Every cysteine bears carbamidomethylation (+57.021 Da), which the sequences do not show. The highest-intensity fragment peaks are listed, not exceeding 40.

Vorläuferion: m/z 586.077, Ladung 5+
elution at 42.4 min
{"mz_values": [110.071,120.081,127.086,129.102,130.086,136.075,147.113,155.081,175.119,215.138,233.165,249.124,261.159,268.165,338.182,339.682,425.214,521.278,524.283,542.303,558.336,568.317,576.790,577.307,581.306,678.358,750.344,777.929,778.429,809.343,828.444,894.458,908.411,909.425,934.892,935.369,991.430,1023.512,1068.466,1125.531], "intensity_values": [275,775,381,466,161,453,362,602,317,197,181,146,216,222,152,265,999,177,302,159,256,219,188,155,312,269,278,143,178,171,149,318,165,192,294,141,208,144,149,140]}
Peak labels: 175.119: y1, 338.182: y2, 425.214: y3, 524.283: y4, 581.306: y5, 678.358: y6, 339.682: y6^2+, 155.081: b2, 268.165: b3, 750.344: b19^3+, 127.086: a2, 110.071: imm(H), 136.075: imm(Y)
Best hit: GPILM(+15.99)ELQTYRYHGHSM(+15.99)SDPGVSYR (fairly confident)
Mods: oxidation on M5 and oxidation on M17
Explained intensity: 44%
Cleavages seen: 8 of 24
Observed mass: 2925.349 Da
Residues the ladder does not order: G1-P2, L4-D19

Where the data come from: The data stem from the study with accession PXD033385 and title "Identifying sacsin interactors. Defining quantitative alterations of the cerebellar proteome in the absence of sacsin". The study's record names Homo sapiens and Mus musculus. The sample: strain: C57BL/6; material: cerebellum; genotype: Sacs knockout; extract: whole tissue lysate (8 M urea); method: Orbitrap Exploris 480. Cleavage enzyme: trypsin. Fragmented by HCD.